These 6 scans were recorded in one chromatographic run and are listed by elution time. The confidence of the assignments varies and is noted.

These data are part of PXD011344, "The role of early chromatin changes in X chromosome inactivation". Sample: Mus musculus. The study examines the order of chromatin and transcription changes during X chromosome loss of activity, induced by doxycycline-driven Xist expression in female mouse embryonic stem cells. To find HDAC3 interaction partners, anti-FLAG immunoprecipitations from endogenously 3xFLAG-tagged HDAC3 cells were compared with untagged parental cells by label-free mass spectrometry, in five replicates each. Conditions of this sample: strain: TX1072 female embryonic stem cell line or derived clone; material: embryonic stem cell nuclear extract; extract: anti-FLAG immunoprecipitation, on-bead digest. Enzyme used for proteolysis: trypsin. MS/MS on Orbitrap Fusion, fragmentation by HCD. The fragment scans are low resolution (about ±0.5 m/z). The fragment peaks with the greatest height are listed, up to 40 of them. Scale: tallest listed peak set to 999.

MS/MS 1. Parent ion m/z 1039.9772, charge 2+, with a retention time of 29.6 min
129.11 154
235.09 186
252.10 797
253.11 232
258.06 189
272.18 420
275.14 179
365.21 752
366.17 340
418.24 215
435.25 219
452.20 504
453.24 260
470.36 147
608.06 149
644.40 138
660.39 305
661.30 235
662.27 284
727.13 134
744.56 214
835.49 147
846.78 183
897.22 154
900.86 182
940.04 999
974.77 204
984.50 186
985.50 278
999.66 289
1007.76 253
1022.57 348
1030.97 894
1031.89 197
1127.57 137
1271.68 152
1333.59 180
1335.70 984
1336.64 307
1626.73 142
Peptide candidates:
#1 NHLSPQEGGATPQVPSPCCR selected as M+1 [65%]
Identified fragments:
m/z 235.09: b2-NH3+
m/z 252.10: b2+
m/z 365.21: b3+
m/z 435.25: b4-NH3+
m/z 452.20: b4+
m/z 644.40: y6-H2O+
m/z 660.39: b6-NH3+
m/z 662.27: y6+
m/z 835.49: a8+
m/z 900.86: b18++
m/z 1626.73: y16+

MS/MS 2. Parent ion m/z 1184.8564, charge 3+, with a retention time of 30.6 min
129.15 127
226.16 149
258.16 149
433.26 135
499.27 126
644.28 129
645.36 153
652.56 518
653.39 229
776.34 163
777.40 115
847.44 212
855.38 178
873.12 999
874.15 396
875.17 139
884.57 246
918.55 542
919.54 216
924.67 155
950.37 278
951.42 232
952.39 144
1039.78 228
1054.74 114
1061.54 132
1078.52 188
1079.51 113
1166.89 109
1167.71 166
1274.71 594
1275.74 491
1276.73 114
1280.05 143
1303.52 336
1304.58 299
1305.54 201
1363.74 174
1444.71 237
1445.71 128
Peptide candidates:
#1 TSLSQKPLNNNSEGDAEGFGSDPQQCANNDSAQK selected as M+1 [70%]
#2 TSLSQKPLNNNSEGDAEGFGSDPQQ[Deamidated]CANNDSAQK [5%]
#3 TSLSQKPLNNNSEGDAEGFGSDPQ[Deamidated]QCANNDSAQK [5%]
Identified fragments (first sequence):
m/z 129.15: y1-H2O+ or y2-H2O++
m/z 258.16: y2-NH3+
m/z 433.26: y4+
m/z 499.27: b5-H2O+
m/z 644.28: y6-H2O+
m/z 645.36: b6+
m/z 652.56: y12++
m/z 776.34: y7+
m/z 847.44: y8+
m/z 855.38: b8+ or y16++
m/z 884.57: b17-H2O++
m/z 950.37: y9+
m/z 1078.52: y10+
m/z 1079.51: y10+ isotope
m/z 1303.52: y12+
m/z 1304.58: y12+ isotope

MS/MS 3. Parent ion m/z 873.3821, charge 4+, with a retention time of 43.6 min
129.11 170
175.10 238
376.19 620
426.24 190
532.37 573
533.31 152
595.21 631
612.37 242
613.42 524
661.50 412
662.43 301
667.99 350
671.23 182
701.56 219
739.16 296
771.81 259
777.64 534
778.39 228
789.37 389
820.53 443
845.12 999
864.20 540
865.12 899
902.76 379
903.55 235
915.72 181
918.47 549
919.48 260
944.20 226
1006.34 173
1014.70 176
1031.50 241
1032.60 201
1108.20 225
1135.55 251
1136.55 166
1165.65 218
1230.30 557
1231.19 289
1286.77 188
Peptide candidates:
#1 M[Oxidation]Q[Ammonia-loss]LDQHQPHVASIGCANPCADDELEQEGVSNR [10%]
#2 M[Oxidation]QLDQ[Ammonia-loss]HQPHVASIGCANPCADDELEQEGVSNR [10%]
#3 M[Oxidation]QLDQHQ[Ammonia-loss]PHVASIGCANPCADDELEQEGVSNR [10%]
#4 M[Oxidation]QLDQHQPHVASIGCAN[Ammonia-loss]PCADDELEQEGVSNR [5%]
Same sequence; the site is what is uncertain.
Identified fragments (first sequence):
m/z 175.10: y1+
m/z 376.19: y3+
m/z 532.37: y5+
m/z 533.31: y5+ isotope
m/z 661.50: y6+
m/z 771.81: b14++ or b22-H2O+++
m/z 777.64: b22+++
m/z 789.37: y7+
m/z 915.72: b17++
m/z 918.47: y8+
m/z 919.48: y8+ isotope
m/z 944.20: b26+++
m/z 1006.34: b28+++ or b19-H2O++
m/z 1031.50: y9+
m/z 1032.60: y9+ isotope
m/z 1230.30: b23++

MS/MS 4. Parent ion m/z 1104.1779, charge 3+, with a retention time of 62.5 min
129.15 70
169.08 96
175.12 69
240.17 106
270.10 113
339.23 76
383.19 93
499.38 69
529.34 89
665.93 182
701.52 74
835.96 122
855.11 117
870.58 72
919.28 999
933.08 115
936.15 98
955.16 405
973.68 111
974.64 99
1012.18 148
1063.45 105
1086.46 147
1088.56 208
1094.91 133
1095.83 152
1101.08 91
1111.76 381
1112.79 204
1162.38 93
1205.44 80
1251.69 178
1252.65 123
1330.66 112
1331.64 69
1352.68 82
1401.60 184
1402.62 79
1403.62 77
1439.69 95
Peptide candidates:
#1 APAVCSSRNEAEDAPGDLSSTYDTEDVQLLR selected as M+1 [90%]
PTMs: none
Calculated monoisotopic mass: 3308.5103 Da
Identified fragments:
m/z 169.08: b2+
m/z 175.12: y1+
m/z 240.17: b3+
m/z 339.23: b4+
m/z 383.19: y3-H2O+
m/z 499.38: b10-H2O++
m/z 529.34: y4+
m/z 665.93: b13++
m/z 701.52: b14++
m/z 835.96: b17++
m/z 936.15: b19++
m/z 955.16: y17++
m/z 973.68: y8+
m/z 1086.46: b11+
m/z 1088.56: y9+
m/z 1111.76: b22++
m/z 1251.69: y10+
m/z 1252.65: y10+ isotope
m/z 1330.66: b13+
m/z 1331.64: b13+ isotope
m/z 1352.68: y11+
m/z 1401.60: b14+
m/z 1402.62: b14+ isotope
m/z 1439.69: y12+

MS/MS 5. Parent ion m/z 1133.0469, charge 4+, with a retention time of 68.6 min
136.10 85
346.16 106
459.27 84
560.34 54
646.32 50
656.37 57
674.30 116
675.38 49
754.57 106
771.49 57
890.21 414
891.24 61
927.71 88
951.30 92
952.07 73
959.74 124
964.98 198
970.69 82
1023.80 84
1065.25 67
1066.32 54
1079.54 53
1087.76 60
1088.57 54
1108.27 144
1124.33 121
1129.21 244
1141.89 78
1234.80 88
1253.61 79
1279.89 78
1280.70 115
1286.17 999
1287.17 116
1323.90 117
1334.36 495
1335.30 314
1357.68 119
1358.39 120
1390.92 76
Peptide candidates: no peptide assigned

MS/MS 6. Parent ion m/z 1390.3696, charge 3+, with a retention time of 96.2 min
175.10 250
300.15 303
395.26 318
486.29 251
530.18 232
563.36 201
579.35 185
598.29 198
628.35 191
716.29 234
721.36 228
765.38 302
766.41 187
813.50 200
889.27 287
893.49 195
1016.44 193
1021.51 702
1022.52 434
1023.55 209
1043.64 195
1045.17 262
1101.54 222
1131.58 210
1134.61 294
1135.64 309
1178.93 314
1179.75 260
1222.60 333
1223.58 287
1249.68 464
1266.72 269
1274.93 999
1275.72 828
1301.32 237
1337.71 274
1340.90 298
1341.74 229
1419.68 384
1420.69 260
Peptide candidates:
#1 RLSVELTSSLFRTEPMAWNETADLGLDIGAQGEALGYR selected as M+2 [85%]
PTMs: none
Calculated monoisotopic mass: 4166.0743 Da
Identified fragments:
m/z 175.10: y1+
m/z 395.26: y3+
m/z 579.35: y5+
m/z 765.38: y7+
m/z 766.41: y7+ isotope
m/z 893.49: y8+
m/z 1021.51: y10+
m/z 1022.52: y10+ isotope
m/z 1101.54: b19-NH3++ or b19-H2O++
m/z 1134.61: y11+
m/z 1249.68: y12+
m/z 1274.93: y24++
m/z 1337.71: y37+++
m/z 1419.68: y14+
m/z 1420.69: y14+ isotope